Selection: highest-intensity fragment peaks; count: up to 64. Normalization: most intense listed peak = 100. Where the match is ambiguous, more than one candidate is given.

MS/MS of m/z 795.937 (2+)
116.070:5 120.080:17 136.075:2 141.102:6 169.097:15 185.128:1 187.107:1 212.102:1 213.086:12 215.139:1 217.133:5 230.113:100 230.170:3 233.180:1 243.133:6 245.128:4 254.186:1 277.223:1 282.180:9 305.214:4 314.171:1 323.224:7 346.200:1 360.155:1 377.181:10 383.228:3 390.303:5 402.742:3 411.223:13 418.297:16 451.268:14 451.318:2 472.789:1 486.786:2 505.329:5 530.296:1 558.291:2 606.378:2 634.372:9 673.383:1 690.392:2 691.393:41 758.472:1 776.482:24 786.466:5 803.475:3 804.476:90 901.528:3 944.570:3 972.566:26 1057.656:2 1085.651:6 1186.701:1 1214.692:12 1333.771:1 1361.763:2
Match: [TMTpro]-ISEGLPALEFPN (near certain)
Modified residues: a TMTpro tag on the N-terminus
Formula: C67[13C]7H116N14[15N]2O22
Bonds covered: 10 of 11
Protein's organism: Homo sapiens
Cleavage: one end was not made by the enzyme
Order not fixed by the main ion series: P11-N12
Peak labels: 120.080 [F immonium], 141.102 [int(PA-CO)], 169.097 [int(PA)], 185.128 [int(AL)], 212.102 [y2-H2O], 213.086 [y2-NH3], 215.139 [int(LE-CO)], 217.133 [int(FP-CO)], 230.113 [y2], 243.133 [int(LE)], 245.128 [int(FP)], 282.180 [int(LPA)], 305.214 [cleaved tag], 314.171 [int(ALE)], 360.155 [y3-NH3], 377.181 [y3], 390.303 [a1], 411.223 [int(PALE)], 418.297 [b1], 505.329 [b2], 558.291 [int(PALEF)], 606.378 [a3], 634.372 [b3], 673.383 [b4-H2O], 691.393 [b4], 776.482 [a5], 786.466 [b5-H2O], 804.476 [b5], 901.528 [b6], 944.570 [a7], 972.566 [b7], 1057.656 [a8], 1085.651 [b8], 1186.701 [a9], 1214.692 [b9], 1333.771 [a10], 1361.763 [b10]

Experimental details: Material from Homo sapiens was analysed. Enzyme used for proteolysis: trypsin. Fragmentation was carried out by HCD, with Orbitrap Exploris 480 as the instrument.